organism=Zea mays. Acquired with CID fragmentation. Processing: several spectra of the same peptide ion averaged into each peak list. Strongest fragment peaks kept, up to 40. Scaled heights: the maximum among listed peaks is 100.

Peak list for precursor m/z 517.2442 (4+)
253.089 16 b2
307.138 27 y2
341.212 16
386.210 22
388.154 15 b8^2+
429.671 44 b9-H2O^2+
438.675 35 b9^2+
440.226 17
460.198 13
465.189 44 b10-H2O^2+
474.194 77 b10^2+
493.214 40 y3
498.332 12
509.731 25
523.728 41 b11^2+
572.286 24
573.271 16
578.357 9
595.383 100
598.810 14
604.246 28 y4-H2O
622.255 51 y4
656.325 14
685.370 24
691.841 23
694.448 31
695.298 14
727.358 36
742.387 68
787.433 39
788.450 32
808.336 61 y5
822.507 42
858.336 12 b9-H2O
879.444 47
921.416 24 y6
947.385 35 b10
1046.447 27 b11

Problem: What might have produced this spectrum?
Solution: DHGGVHDGTAVVLWEWC[+57.0215]K
Estimated confidence: secure, 99%

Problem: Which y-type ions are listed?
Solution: y2, y3, y4, y5 and y6.

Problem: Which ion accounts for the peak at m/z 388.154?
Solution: The m/z 388.154 peak is b8^2+, meaning the first 8 residues (DHGGVHDG), charge 2+.

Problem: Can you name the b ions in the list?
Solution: b2, b8, b9, b10 and b11.